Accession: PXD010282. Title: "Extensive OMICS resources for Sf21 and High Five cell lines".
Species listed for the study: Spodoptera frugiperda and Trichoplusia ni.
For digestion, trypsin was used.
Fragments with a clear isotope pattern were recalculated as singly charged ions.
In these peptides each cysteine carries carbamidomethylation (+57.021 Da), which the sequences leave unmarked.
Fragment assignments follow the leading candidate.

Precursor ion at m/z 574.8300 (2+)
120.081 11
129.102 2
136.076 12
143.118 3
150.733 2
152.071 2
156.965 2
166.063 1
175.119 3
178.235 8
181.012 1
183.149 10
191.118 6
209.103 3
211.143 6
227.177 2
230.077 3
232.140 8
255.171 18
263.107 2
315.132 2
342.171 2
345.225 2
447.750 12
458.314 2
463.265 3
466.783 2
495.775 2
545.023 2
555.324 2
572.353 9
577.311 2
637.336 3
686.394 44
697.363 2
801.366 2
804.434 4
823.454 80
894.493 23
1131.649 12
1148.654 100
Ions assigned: y1 +R 175.12, y2 +G 232.14, y3 +I 345.23, y4 +L 458.31, y5 +N 572.35, y6 +N 686.39, y7 +H 823.45, y8 +A 894.49, y8^2 447.75, b2 +[+27.9949]-IL 255.17, b4 +AH 463.27, b5 +N 577.31, b7 +NL 804.43, y5-NH3 555.32, y9-NH3^2 495.78, a2 227.18, precursor 1148.65, internal-AH 209.10
ID: [+27.9949]-ILAHNNLIGR
Estimated probability: 85%
Other possibilities: other (prob. 15%)
Mods: formylation on the N-terminus | Precursor error: -0.6 ppm | Share of listed intensity explained: 77% | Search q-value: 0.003 | Neutral mass: 1147.645 Da